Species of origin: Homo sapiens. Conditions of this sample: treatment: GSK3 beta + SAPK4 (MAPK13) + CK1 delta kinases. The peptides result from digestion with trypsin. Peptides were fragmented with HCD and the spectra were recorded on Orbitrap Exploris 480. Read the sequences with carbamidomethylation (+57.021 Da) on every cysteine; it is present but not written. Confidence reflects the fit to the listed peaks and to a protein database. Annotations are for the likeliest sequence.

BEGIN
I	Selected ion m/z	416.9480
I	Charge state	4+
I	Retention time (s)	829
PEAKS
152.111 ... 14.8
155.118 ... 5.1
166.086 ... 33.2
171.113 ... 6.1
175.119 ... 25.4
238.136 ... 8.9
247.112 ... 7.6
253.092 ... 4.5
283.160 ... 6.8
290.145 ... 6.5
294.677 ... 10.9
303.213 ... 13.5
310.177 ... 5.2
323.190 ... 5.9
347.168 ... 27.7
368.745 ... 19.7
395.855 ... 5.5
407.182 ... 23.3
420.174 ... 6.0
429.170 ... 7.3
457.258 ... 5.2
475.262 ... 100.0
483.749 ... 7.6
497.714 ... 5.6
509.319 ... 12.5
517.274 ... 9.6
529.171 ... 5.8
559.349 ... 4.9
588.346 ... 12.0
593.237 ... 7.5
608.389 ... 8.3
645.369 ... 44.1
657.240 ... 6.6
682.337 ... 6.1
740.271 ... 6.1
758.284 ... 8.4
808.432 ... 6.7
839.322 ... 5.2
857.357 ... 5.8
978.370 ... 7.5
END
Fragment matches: y2 +RK 303.21 | y2(2+) 152.11 | y4 +GD 475.26 | y4(2+) 238.14 | y5 +L 588.35 | y5(2+) 294.68 | y6 +G 645.37 | y6(2+) 323.19 | y7 +Y 808.43 | y9(2+) +GT 483.75 | b2 +VM[Oxidation] 247.11 | b8 857.36 | b8(2+) 429.17 | y4-H2O 457.26 | b8-H2O 839.32 | b8-H2O(2+) 420.17 | int. GL 171.11 | int. DH 253.09 | int. M[Oxidation]EDH 529.17
Candidate: VM[Oxidation]EDHAGTYGLGDRK [98%]
Modifications: oxidation on M2
Monoisotopic mass: 1663.7624 Da
Precursor error: +0.3 ppm
From protein: Microtubule-associated protein tau (MAPT, P10636)
Observed mass: 1663.763 Da
Cleavage: one end was not made by the enzyme